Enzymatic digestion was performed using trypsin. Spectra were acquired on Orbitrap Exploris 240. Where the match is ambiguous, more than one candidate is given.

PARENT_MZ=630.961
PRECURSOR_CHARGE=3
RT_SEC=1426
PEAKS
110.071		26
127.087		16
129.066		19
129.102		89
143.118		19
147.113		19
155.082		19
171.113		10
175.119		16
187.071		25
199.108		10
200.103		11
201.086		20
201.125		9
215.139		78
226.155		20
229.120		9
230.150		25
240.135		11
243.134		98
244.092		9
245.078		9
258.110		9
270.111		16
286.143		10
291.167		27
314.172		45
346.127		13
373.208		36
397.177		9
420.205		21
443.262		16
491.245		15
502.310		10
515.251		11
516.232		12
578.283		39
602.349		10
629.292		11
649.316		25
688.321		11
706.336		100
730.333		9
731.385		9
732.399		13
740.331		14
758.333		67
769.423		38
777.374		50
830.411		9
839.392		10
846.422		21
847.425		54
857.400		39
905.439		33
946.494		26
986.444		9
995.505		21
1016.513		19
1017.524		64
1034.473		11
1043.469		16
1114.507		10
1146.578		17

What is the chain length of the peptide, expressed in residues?
It has 21 residues.

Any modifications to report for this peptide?
No, there is none to report.

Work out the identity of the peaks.
y1-H2O 129.102 | y1 147.113 | internal-GAA 200.103 | a2 230.150 | b2-H2O 240.135 | internal-GEG 244.092 | internal-EAG 258.110 | y3 291.167 | y4 420.205 | y5 491.245 | b5 515.251 | y6 578.283 | b7 629.292 | y7 649.316 | y8-H2O 688.321 | y8 706.336 | a8 730.333 | b8-H2O 740.331 | b8 758.333 | y9 777.374 | y10-H2O 830.411 | b9-H2O 839.392 | b9 857.400 | y11 905.439 | b10 986.444 | y12 1034.473 | b11 1043.469 | b12 1114.507

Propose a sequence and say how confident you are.
KEAGEGGEVEGAAGASAEGSK
Certainty: 99%

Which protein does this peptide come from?
Myristoylated alanine-rich C-kinase substrate (MARCKS, G1SS79), residues 175 to 195.

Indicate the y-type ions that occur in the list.
y1, y3, y4, y5, y6, y7, y8, y9, y11 and y12.